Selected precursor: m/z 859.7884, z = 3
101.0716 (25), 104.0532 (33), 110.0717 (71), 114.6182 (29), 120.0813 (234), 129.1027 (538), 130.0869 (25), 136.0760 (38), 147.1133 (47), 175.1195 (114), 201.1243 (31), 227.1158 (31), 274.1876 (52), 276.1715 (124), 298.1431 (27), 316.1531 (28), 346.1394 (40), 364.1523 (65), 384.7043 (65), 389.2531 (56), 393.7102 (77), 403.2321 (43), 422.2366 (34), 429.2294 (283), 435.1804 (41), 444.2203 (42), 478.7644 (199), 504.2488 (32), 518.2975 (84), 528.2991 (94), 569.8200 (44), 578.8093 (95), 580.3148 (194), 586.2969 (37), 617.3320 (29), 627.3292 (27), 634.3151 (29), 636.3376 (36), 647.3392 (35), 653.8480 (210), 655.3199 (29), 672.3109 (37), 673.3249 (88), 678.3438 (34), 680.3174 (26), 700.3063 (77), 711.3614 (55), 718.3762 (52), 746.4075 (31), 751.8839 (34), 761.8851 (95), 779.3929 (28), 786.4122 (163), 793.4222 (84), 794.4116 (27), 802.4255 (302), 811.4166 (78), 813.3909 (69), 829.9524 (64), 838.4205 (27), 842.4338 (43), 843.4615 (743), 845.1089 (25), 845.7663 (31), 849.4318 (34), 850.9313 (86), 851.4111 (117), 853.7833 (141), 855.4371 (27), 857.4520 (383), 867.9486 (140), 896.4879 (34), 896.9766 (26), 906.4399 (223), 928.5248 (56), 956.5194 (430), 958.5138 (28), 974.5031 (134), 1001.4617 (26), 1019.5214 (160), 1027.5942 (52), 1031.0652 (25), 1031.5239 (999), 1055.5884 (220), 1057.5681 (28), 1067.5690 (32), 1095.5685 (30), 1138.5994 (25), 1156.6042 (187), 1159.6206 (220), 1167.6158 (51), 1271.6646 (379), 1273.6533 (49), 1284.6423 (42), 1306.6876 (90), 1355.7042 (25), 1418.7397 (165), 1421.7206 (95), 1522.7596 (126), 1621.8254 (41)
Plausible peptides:
  SRAEAASIAVVTDFKGMPVEELTR - 99%
Chemical formula: C111H185N31O37S | Monoisotopic mass: 2576.3268 Da | Mass error: +6.4 ppm | Cleavages seen: 20 of 23 | Protein's organism: Nitratidesulfovibrio vulgaris | Neutral mass: 2576.343 Da | Order not fixed by the main ion series: S1-R2, A3-E4
Peak assignments: y9 at 1031.52; y7 at 843.46; b10 at 956.52; b9 at 857.45; b13 at 1271.66; b16^2+ at 802.43; b9^2+ at 429.23; imm. F at 120.08; y10 at 1159.62; b11 at 1055.59; y11^2+ at 653.85; b10^2+ at 478.76; y10^2+ at 580.31; b14 at 1418.74; b8 at 786.41; prec-H2O^3+ at 853.78; b17^2+ at 867.95; y8 at 974.50; y13 at 1522.76; y2 at 276.17; y1 at 175.12; y13^2+ at 761.89; y12 at 1421.72; b11^2+ at 528.30; y11 at 1306.69; b7 at 673.32; y4 at 518.30; b16-H2O^2+ at 793.42; y14^2+ at 811.42; b8^2+ at 393.71; TDF internal at 364.15; b8-H2O^2+ at 384.70; a10 at 928.52; y3 at 389.25; y12^2+ at 711.36; a11 at 1027.59; y22^2+ at 1167.62; b12-H2O^2+ at 569.82; b4 at 444.22; y14 at 1621.83; TDF-H2O internal at 346.14; b6 at 586.30; b13^2+ at 636.34; y5 at 647.34; y7^2+ at 422.24; imm. M at 104.05; y20^2+ at 1067.57; b2-NH3 at 227.12; y6 at 746.41; SI internal at 201.12; b7-H2O at 655.32; VTD internal at 316.15; b13-H2O^2+ at 627.33; VTD-H2O internal at 298.14

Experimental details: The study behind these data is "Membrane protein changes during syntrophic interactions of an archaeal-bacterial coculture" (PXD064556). The study covers Nitratidesulfovibrio vulgaris str. Hildenborough and Methanococcus maripaludis S2. The sample: material: whole cells; medium: CCMA medium, anaerobic, 37 °C; time: stationary phase. Cleaved with trypsin. The instrument was Orbitrap Exploris 480, and the fragmentation method was HCD.